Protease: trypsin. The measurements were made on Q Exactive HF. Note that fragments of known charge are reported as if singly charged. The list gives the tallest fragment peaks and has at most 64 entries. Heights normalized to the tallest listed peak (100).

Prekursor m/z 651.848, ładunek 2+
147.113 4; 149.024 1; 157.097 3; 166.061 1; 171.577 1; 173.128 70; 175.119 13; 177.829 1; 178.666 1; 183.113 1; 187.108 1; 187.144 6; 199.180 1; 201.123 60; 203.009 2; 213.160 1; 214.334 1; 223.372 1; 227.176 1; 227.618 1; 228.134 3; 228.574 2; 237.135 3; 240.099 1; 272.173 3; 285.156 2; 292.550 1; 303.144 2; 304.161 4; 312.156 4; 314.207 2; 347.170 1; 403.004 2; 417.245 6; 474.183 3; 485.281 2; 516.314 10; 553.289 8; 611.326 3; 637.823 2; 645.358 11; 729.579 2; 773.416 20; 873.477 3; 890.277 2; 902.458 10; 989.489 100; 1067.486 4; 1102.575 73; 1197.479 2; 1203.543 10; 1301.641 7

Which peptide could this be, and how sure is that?
TVISEQEVLER
Estimated probability: 99%

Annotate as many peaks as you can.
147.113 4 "?"; 149.024 1 "?"; 157.097 3 "?"; 166.061 1 "?"; 171.577 1 "?"; 173.128 70 "a2"; 175.119 13 "y1"; 177.829 1 "?"; 178.666 1 "?"; 183.113 1 "b2-H2O"; 187.108 1 "?"; 187.144 6 "?"; 199.180 1 "?"; 201.123 60 "b2"; 203.009 2 "?"; 213.160 1 "int VI"; 214.334 1 "?"; 223.372 1 "?"; 227.176 1 "?"; 227.618 1 "?"; 228.134 3 "?"; 228.574 2 "?"; 237.135 3 "?"; 240.099 1 "?"; 272.173 3 "?"; 285.156 2 "?"; 292.550 1 "?"; 303.144 2 "?"; 304.161 4 "y2"; 312.156 4 "?"; 314.207 2 "b3"; 347.170 1 "?"; 403.004 2 "?"; 417.245 6 "y3"; 474.183 3 "int SEQE"; 485.281 2 "?"; 516.314 10 "y4"; 553.289 8 "?"; 611.326 3 "?"; 637.823 2 "?"; 645.358 11 "y5"; 729.579 2 "?"; 773.416 20 "y6"; 873.477 3 "?"; 890.277 2 "?"; 902.458 10 "y7"; 989.489 100 "y8"; 1067.486 4 "?"; 1102.575 73 "y9"; 1197.479 2 "?"; 1203.543 10 "?"; 1301.641 7 "?"

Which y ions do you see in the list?
y1, y2, y3, y4, y5, y6, y7, y8 and y9.

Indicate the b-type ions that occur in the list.
b2 and b3.

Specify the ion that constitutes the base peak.
m/z 989.489 is due to y8, that is, the last 8 residues (SEQEVLER), charge 1+.

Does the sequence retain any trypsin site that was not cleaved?
Zero missed sites.